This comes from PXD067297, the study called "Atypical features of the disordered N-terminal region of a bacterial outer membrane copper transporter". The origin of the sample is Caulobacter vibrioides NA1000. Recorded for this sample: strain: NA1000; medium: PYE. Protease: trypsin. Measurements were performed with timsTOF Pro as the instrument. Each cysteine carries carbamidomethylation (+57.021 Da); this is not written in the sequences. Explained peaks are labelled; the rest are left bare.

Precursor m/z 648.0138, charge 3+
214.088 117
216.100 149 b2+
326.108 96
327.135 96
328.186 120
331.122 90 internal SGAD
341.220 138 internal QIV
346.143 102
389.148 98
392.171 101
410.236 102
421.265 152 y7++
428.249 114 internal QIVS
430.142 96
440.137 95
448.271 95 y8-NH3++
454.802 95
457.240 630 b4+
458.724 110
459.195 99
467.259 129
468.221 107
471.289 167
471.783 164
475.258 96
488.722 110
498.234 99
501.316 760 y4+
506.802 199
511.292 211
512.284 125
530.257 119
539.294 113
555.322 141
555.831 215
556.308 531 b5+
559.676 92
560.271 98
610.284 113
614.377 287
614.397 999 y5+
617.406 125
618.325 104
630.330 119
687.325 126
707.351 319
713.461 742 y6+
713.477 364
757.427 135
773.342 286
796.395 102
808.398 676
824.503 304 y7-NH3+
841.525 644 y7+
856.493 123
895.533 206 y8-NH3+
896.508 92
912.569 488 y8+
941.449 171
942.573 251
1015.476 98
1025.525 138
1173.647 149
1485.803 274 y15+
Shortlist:
* NTQIVSGADGSAQVLNIVR (0.90)
Molecular formula: C81H140N26O29; Calculated monoisotopic mass: 1941.0280 Da; Mass error: -4.3 ppm; Matched intensity: 46%; Bonds covered: 8 of 18; Source protein: TonB-dependent receptor (CCNA_03249, A0A0H3CBW4); Position in protein: 671-689; Protein's organism: Caulobacter vibrioides; Order taken from the database: N1-T2, Q3-I4, S6-S11, N16-R19